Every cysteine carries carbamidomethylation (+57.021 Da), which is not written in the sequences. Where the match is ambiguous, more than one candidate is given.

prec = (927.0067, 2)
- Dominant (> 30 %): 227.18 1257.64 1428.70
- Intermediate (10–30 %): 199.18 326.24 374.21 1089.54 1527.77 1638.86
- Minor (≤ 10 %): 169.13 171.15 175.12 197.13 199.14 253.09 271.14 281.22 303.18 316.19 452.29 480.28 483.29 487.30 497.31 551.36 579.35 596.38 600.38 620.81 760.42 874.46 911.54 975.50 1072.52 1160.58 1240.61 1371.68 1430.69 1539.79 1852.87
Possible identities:
  ILVVGNPANTNCLIAQR - 99%
Mods: only the fixed ones | Error: -0.0 ppm | Backbone bonds with an ion: 15 of 16 | Protein match: Malate dehydrogenase, cytoplasmic (NEMVEDRAFT_v1g185681, A7S4V3) | Position in protein: 126-142 | Order not shown by the fragments: none
Assigned peaks: 171.15 -> int VV-CO, 175.12 -> y1, 199.14 -> int VV, 199.18 -> a2, 227.18 -> b2, 271.14 -> int VGN, 303.18 -> y2, 326.24 -> b3, 374.21 -> y3, 487.30 -> y4, 579.35 -> b6-NH3, 596.38 -> b6, 600.38 -> y5, 620.81 -> y11-NH3^2+, 760.42 -> y6, 874.46 -> y7, 975.50 -> y8, 1072.52 -> y9-NH3, 1089.54 -> y9, 1160.58 -> y10, 1240.61 -> y11-NH3, 1257.64 -> y11, 1371.68 -> y12, 1428.70 -> y13, 1527.77 -> y14

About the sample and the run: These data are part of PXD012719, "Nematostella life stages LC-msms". This sample is of Nematostella vectensis origin. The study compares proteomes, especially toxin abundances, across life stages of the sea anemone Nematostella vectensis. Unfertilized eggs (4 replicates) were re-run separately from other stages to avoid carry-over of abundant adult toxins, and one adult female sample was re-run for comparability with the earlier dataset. Enzyme: trypsin. Spectra from Q Exactive. Peaks come from MaxQuant's processed lists, in which most multiply charged fragments are given as 1+.